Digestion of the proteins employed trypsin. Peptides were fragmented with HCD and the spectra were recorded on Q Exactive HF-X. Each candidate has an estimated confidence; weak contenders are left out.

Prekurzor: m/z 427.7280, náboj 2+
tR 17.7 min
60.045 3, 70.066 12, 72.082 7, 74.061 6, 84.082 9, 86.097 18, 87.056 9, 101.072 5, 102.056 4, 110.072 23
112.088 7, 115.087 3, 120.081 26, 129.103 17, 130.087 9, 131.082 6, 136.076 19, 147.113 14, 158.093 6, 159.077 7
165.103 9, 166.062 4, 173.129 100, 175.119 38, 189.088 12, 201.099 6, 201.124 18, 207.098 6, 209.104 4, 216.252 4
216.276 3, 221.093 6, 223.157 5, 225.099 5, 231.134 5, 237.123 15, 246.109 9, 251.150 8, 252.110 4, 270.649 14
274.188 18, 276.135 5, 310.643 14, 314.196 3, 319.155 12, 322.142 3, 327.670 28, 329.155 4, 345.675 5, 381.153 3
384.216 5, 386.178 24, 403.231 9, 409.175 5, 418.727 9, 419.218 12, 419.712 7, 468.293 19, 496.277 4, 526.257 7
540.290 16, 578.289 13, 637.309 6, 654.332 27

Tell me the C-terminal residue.
Residue: arginine (R).

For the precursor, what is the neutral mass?
853.441 Da, calculated as (m/z − 1.00728) × 2.

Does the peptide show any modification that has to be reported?
Modifications to report: none.

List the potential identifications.
1. SINHEVR	99%

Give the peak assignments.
[(175.119, "y1 +R"), (274.188, "y2 +V"), (403.231, "y3 +E"), (540.290, "y4 +H"), (270.649, "y4++"), (654.332, "y5 +N"), (327.670, "y5++"), (384.216, "y6++ +I"), (201.124, "b2 +SI"), (158.093, "y1-NH3"), (637.309, "y5-NH3"), (319.155, "y5-NH3++"), (60.045, "a1"), (173.129, "a2"), (418.727, "precursor-H2O++"), (419.218, "precursor-NH3++"), (252.110, "internal NH"), (381.153, "internal NHE"), (72.082, "imm V"), (86.097, "imm L/I"), (87.056, "imm N"), (102.056, "imm E"), (110.072, "imm H"), (112.088, "imm R-NH3")]

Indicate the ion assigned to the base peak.
For m/z 173.129, the assignment is a2: the first 2 residues (SI), charge 1+, minus CO.

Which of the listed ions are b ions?
b2.

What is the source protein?
Similar to vacuolar protein sorting 24 homolog (Esi_0083_0037, D7G7G8), residues 21 to 27.

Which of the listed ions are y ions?
y1, y2, y3, y4, y5 and y6.